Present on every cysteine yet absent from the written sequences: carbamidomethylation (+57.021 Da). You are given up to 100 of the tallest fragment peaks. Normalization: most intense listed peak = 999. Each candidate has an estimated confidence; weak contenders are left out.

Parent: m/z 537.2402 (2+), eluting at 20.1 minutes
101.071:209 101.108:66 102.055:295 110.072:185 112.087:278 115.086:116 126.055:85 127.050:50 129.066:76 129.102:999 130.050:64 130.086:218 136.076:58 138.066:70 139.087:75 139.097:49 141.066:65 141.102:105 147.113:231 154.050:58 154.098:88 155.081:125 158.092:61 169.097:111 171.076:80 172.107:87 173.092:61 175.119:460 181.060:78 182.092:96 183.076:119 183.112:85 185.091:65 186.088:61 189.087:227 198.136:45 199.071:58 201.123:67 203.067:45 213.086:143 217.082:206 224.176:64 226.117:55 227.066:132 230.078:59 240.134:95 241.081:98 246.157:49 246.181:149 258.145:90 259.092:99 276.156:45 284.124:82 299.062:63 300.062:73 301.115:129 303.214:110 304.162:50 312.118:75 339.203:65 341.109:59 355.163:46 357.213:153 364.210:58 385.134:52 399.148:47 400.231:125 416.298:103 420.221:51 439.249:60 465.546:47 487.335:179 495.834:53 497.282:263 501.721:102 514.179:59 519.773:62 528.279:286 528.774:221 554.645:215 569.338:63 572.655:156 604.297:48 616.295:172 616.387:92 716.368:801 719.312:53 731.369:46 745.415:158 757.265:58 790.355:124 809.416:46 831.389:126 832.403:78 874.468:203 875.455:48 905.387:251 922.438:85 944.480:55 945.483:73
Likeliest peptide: APDADDQDVK
P(correct): 90%
PTMs: none
Formula: C43H68N12O20
Precursor error: -1.3 ppm
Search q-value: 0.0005
Organism: Homo sapiens
Neutral mass: 1072.466 Da
Order not fixed by the main ion series: D6-D8
Ions assigned: 101.071 [imm(Q)], 101.108 [imm(K)], 129.102 [y1-H2O], 130.086 [y1-NH3], 141.102 [a2], 147.113 [y1], 169.097 [b2], 246.181 [y2], 284.124 [b3], 355.163 [b4], 501.721 [y9 2+], 604.297 [y5], 719.312 [y6], 790.355 [y7], 905.387 [y8]

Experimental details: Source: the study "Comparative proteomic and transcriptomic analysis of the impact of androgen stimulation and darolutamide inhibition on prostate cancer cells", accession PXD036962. Species sampled: Homo sapiens. Conditions of this sample: strain: VCaP; material: prostate cancer cell line. The peptides result from digestion with trypsin. Tandem mass spectra were obtained on Q Exactive Plus by means of HCD fragmentation.